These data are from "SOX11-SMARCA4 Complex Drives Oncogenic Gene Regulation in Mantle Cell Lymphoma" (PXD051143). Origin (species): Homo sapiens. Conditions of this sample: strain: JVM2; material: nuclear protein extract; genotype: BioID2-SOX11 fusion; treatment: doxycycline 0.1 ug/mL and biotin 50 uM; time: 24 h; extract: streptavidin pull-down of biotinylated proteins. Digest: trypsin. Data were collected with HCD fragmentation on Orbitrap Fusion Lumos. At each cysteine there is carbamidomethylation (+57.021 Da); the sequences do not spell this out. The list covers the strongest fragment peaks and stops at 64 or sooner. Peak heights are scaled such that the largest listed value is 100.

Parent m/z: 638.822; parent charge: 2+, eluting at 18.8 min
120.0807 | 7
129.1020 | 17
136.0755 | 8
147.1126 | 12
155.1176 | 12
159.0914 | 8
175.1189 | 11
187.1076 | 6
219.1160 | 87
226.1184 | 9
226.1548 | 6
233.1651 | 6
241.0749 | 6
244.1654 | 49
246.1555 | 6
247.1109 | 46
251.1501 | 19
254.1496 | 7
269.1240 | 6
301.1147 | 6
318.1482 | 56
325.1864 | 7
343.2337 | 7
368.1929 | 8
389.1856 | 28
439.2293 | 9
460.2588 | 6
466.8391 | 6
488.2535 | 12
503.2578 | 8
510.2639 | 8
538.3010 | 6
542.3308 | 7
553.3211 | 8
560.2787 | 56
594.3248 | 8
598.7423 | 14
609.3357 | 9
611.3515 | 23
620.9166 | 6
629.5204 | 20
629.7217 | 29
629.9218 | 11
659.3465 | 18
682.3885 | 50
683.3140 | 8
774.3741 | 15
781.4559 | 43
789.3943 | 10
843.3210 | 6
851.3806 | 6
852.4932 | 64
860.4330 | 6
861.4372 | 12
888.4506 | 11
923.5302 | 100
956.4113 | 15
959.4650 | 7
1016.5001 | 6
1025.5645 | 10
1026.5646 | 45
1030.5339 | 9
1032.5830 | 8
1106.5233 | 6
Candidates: unassigned